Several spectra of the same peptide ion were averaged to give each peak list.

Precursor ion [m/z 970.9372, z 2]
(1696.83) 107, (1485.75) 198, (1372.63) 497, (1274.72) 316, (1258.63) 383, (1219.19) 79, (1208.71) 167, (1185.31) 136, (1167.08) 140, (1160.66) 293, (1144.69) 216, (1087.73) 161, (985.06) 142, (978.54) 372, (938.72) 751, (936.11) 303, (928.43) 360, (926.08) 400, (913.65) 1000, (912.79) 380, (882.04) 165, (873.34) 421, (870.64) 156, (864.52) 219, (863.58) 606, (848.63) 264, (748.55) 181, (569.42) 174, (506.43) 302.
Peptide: NINNLNS[+79.9663]LDDLEDMIK
Confidence in the match: high
PTMs: phosphorylation on S7
Cleavages seen: 7 of 15
Stretches of unproven order: N1-N4, S7-L8, L11-E12, D13-K16
Interpreted peaks: y4 = 506.43; b5 = 569.42; y6 = 748.55; y14-H2O++ = 848.63; y7 = 863.58; y7 isotope = 864.52; y8 = 978.54; y10-H3PO4 = 1160.66; b11-H3PO4 = 1208.71; y10 = 1258.63; y11-H3PO4 = 1274.72; y11 = 1372.63; y12 = 1485.75; b15-H3PO4 or y14-NH3 = 1696.83

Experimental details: Sample origin: Plasmodium falciparum. Precursor fragmentation: CID. The fragment scans are low resolution (about ±0.5 m/z).